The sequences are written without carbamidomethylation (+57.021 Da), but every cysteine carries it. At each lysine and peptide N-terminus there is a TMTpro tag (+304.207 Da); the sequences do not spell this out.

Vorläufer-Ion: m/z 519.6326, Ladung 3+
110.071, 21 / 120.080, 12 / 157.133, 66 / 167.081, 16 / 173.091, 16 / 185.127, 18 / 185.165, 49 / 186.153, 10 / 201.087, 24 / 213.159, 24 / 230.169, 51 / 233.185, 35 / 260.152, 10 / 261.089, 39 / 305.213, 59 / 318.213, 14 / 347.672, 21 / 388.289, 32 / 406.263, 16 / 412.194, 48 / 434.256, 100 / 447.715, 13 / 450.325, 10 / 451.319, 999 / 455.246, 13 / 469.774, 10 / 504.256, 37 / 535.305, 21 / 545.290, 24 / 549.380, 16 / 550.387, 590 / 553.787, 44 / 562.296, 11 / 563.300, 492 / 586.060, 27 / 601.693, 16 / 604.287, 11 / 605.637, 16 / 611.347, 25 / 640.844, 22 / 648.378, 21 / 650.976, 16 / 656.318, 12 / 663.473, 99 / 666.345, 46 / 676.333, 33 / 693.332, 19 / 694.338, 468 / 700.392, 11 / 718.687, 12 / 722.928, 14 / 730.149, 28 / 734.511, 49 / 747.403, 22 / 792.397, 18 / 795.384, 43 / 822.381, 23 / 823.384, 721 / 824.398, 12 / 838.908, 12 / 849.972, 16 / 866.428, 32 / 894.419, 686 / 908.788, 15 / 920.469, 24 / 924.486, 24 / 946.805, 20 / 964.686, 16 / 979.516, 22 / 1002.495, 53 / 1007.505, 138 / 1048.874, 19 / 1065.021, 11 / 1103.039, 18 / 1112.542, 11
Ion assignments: y1 = 451.32, y2 = 550.39, y3 = 663.47, y4 = 734.51, b3 = 694.34, b4 = 823.38, b5 = 894.42, b6 = 1007.51, b3-H2O = 676.33, a3 = 666.35, a4 = 795.38, a5 = 866.43, AL-CO internal = 157.13, EA-CO internal = 173.09, AL internal = 185.13, LV-CO internal = 185.17, EA internal = 201.09, LV internal = 213.16, intact tag = 305.21
Possible peptides:
1. MEEEALVK [more likely than not, 65%]
2. MEEAELVK [less likely, 10%]
Two adjacent residues could be the other way round.
Observed mass: 1555.876 Da

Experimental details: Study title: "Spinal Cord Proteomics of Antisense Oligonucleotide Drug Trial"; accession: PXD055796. The sample analysed here came from Homo sapiens. Sample details: run type: fraction series; material: spinal cord tissue; extract: high-pH reversed-phase peptide fraction; fraction: 62. The protease here was trypsin. Measured on Orbitrap Astral (HCD).